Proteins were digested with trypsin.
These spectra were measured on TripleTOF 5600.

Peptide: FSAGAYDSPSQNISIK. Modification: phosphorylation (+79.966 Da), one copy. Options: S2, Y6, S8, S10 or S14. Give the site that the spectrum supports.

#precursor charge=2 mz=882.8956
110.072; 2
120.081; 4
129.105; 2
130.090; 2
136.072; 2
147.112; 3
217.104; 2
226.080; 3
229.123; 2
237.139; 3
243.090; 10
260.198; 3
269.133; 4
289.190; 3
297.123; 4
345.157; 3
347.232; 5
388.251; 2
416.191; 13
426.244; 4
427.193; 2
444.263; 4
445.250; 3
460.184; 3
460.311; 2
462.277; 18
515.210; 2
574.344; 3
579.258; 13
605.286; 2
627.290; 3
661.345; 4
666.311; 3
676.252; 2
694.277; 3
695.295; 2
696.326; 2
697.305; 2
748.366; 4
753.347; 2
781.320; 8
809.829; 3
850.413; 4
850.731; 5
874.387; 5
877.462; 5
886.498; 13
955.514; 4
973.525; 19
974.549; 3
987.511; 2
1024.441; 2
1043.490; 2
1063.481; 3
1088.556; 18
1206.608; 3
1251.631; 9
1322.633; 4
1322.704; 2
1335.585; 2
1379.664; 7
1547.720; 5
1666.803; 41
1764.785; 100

The signal assigned to y11 at 1251.631, y12 at 1322.633 and y13 at 1379.664 is compatible with S2 and not with Y6. ion(s): y9 at 973.525, y10 at 1088.556 and y11 at 1251.631 | fits: S2 | does not fit: S8. The assignment to S2 agrees with y8 at 886.498, y9 at 973.525 and y10 at 1088.556, while the assignment to S10 does not. FS[Phospho]AGAYDSPSQNISIK, modified at S2.

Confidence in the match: very strong
Peak identities: 1764.785 precursor, 973.525 y9, 1088.556 y10, 886.498 y8, 416.191 b5-H3PO4, 579.258 b6-H3PO4, 1251.631 y11, 781.320 b8-H3PO4, 1379.664 y13, 874.387 precursor-NH3++, 347.232 y3, 1322.633 y12, 120.081 F immonium, 955.514 y9-H2O, 694.277 b7-H3PO4, 147.112 y1, 260.198 y2, 345.157 b4-H3PO4, 460.311 y4, 427.193 int PSQN